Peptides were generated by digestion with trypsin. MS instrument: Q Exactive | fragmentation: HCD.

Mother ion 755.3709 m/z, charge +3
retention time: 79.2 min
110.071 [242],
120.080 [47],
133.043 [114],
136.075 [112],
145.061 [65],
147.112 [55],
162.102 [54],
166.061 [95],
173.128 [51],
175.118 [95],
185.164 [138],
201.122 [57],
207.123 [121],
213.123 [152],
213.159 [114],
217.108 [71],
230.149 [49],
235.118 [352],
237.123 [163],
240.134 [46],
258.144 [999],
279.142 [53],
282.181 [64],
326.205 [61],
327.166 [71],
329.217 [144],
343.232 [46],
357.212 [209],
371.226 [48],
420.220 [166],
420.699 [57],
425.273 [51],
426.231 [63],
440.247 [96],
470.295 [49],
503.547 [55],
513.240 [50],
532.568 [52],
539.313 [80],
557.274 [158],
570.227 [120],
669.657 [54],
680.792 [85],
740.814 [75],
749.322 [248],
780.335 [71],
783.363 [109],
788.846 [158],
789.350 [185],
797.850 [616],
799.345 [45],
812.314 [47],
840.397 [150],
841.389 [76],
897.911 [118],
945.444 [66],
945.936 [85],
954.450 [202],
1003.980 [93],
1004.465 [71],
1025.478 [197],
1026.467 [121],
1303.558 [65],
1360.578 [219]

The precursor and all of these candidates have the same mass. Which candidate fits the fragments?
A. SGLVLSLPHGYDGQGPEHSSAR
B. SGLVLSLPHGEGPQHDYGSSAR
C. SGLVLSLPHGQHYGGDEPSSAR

Chosen: A (SGLVLSLPHGYDGQGPEHSSAR). b and y ions matched to peaks: 21 for A, 14 for B and 14 for C.

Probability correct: 99%
Assigned peaks: 175.118 y1, 420.220 y4, 557.274 y5, 279.142 y5^2+, 783.363 y7, 840.397 y8, 420.699 y8^2+, 1025.478 y10, 513.240 y10^2+, 1303.558 y12, 1360.578 y13, 680.792 y13^2+, 749.322 y14^2+, 797.850 y15^2+, 897.911 y17^2+, 954.450 y18^2+, 1003.980 y19^2+, 669.657 y19^3+, 145.061 b2, 258.144 b3, 357.212 b4, 470.295 b5, 740.814 y14-17^2+, 788.846 y15-18^2+, 789.350 y15-17^2+, 945.444 y18-18^2+, 945.936 y18-17^2+, 240.134 b3-18, 539.313 b6-18, 230.149 a3, 329.217 a4, 173.128 LS-28 internal, 185.164 LV-28 internal, 201.122 LS internal, 207.123 PH-28 internal, 213.159 LV internal, 235.118 PH internal, 570.227 PHGYD internal, 110.071 immonium H, 136.075 immonium Y